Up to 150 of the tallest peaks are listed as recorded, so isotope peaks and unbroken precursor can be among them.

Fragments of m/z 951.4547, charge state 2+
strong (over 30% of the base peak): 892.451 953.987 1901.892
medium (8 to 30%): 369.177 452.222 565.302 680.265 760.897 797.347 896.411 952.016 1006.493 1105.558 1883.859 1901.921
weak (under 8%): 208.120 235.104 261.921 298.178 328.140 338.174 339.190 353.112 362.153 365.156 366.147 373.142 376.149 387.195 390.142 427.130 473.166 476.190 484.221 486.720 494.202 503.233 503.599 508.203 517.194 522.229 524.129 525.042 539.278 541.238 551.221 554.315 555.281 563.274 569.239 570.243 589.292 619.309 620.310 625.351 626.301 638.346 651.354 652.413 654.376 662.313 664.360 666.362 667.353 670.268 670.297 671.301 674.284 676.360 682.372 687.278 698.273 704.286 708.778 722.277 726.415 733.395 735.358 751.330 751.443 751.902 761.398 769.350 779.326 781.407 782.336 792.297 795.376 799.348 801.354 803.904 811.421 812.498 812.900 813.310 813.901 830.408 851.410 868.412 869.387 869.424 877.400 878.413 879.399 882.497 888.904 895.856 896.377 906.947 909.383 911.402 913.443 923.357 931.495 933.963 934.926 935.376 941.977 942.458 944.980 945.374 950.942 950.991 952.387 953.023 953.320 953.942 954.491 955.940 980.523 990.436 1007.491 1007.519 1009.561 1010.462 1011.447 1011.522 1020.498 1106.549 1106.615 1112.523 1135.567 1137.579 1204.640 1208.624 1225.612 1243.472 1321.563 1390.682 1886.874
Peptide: SW(kyn)SFGEVVNPETINYR - 0.85
Mods: oxidation to kynurenine on W2
Elemental formula: C85H124N22O28
Calculated mass: 1900.8955 Da
Error: -0.4 ppm
Intensity explained: 40%
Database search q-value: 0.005
Protein: DNA-directed RNA polymerase subunit beta' (rpoC, B2UQY1)
Location: 35-50
Taxon: Akkermansia muciniphila
Neutral mass: 1900.895 Da
Residues whose order the peaks leave open: S1-W2, S3-F4, P10-E11, N14-R16
Assigned peaks:
m/z 452.222: y3
m/z 494.202: b4-18
m/z 541.238: a5
m/z 551.221: b5-18
m/z 565.302: y4
m/z 569.239: b5
m/z 570.243: b5 M+1
m/z 666.362: y5
m/z 667.353: y11^2
m/z 680.265: b6-18
m/z 698.273: b6
m/z 769.350: a7
m/z 779.326: b7-18
m/z 797.347: b7
m/z 803.904: y14-18^2
m/z 812.900: y14^2
m/z 868.412: a8
m/z 878.413: b8-18
m/z 892.451: y7
m/z 896.411: b8
m/z 942.458: prec-18^2
m/z 1006.493: y8
m/z 1007.491: y8 M+1
m/z 1010.462: b9
m/z 1105.558: y9
m/z 1204.640: y10
m/z 1390.682: y12
m/z 1901.892: prec

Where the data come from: Sample source (organism): Akkermansia muciniphila ATCC BAA-835. Experimental condition: strain: ATCC BAA-835; treatment: monoculture; medium: BHI base medium; material: cell pellet; time: 24 h. Digestion protease: trypsin. Instrument | timsTOF Pro.